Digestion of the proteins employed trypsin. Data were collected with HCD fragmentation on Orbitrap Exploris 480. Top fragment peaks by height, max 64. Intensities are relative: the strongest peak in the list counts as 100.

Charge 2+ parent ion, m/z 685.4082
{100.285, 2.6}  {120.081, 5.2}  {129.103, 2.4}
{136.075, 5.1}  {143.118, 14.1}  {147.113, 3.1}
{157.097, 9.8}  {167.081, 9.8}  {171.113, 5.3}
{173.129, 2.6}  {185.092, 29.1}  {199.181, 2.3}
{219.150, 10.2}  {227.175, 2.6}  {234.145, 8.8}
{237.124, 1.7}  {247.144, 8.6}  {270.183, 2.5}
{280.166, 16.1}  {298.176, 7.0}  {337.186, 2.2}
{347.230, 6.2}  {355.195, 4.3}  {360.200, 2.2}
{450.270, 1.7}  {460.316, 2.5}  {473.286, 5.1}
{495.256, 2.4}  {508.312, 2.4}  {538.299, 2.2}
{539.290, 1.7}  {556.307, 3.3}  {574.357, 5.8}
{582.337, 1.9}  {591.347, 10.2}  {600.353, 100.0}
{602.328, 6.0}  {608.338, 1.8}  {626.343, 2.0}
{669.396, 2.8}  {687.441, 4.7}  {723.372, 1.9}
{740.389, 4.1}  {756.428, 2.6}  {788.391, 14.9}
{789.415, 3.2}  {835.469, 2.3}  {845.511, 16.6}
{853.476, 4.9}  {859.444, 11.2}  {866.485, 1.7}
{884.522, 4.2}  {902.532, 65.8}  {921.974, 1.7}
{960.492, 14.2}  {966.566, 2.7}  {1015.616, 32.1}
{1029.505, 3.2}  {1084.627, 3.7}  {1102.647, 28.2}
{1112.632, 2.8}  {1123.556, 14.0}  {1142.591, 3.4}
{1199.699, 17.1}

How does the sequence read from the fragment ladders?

A neutral mass of 1368.802 Da follows from the precursor at m/z 685.4082 with charge 2+.

y fragments, read from the C-terminus, starting with one water and one proton (19.018):
y1 147.113: +128.095 = K
y2 234.145: +87.032 = S
y3 347.230: +113.085 = L/I
y4 460.316: +113.086 = L/I
y5 574.357: +114.041 = N
y6 687.441: +113.084 = L/I
y8 845.511: +158.070 = a mass that would fit A + S, or G + T
y9 902.532: +57.021 = G
y10 1015.616: +113.084 = L/I
y11 1102.647: +87.031 = S
y12 1199.699: +97.052 = P
The last y ion falls 170.11 short of MH+, which corresponds to a mass that would fit A + V, or G + L/I

Series: b; read from: N-terminus; start: a proton (1.007):
b2 171.113: +170.106 = a mass that would fit A + V, or G + L/I
b4 355.195: +184.082 = a mass that would fit P + S

What the steps support is [170.106]PSLG[158.070]LNLLSK; they leave the rest open. L is written for L/I.

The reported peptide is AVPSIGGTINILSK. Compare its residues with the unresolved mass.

The gap of 170.106 is AV, calculated 170.106.
The gap of 158.070 is GT, calculated 158.069.
The peptide's calculated mass is 1368.798 Da.

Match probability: 99%
Fragment matches: 129.103 -> y1-H2O, 143.118 -> a2, 147.113 -> y1, 157.097 -> int(PS-CO), 167.081 -> int(PS-H2O), 171.113 -> b2, 185.092 -> int(PS), 199.181 -> int(IL-CO), 227.175 -> int(IL), 234.145 -> y2, 280.166 -> int(PSI-H2O), 298.176 -> int(PSI), 337.186 -> b4-H2O, 347.230 -> y3, 355.195 -> b4, 450.270 -> b5-H2O, 460.316 -> y4, 508.312 -> y10²⁺, 574.357 -> y5, 591.347 -> y12-H2O²⁺, 600.353 -> y12²⁺, 687.441 -> y6, 845.511 -> y8, 884.522 -> y9-H2O, 902.532 -> y9, 1015.616 -> y10, 1084.627 -> y11-H2O, 1102.647 -> y11, 1199.699 -> y12